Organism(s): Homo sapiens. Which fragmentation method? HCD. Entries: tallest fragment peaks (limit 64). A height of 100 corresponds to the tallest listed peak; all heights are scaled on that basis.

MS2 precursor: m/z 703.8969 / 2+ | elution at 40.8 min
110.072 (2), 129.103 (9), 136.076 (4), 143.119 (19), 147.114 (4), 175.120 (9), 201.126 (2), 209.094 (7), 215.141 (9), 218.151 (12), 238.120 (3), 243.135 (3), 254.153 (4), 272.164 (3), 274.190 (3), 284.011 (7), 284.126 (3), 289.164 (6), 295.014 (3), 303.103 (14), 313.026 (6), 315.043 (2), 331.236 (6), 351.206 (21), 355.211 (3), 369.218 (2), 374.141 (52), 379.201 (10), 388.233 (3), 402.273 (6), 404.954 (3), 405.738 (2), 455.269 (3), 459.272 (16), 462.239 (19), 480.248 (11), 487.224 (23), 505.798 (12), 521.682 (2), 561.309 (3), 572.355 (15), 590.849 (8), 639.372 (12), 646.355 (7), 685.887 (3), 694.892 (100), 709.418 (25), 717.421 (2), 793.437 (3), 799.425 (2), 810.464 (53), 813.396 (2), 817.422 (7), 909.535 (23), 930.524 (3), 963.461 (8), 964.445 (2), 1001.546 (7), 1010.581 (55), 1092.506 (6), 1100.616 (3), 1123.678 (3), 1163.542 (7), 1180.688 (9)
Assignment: EPGITVTHLAVNR (confidence 99%)
Formula: C61H103N19O19; Mass error: +8.2 ppm; Explained intensity: 62%; Bond coverage: 12 of 12; Protein: Transketolase (TKT, P29401); Residues: 579-591; Taxon: Homo sapiens; Residues whose order the peaks leave open: none
Ion assignments: 694.892 = precursor-H2O++, 1010.581 = y9, 810.464 = y7, 709.418 = y6, 909.535 = y8, 459.272 = y4, 572.355 = y5, 639.372 = y12++, 505.798 = y9++, 480.248 = b5-H2O, 379.201 = b4-H2O, 175.120 = y1, 215.141 = int IT, 1180.688 = y11, 590.849 = y11++, 209.094 = b2-H2O, 1001.546 = b10-H2O, 817.422 = b8-H2O, 289.164 = y2, 254.153 = int GIT-H2O, 388.233 = y3, 355.211 = y6++, 272.164 = int GIT, 1100.616 = b11-H2O, 455.269 = y8++, 793.437 = y7-NH3, 1123.678 = y10, 284.126 = b3, 110.072 = imm. H, 201.126 = int TV, 369.218 = int PGIT, 405.738 = y7++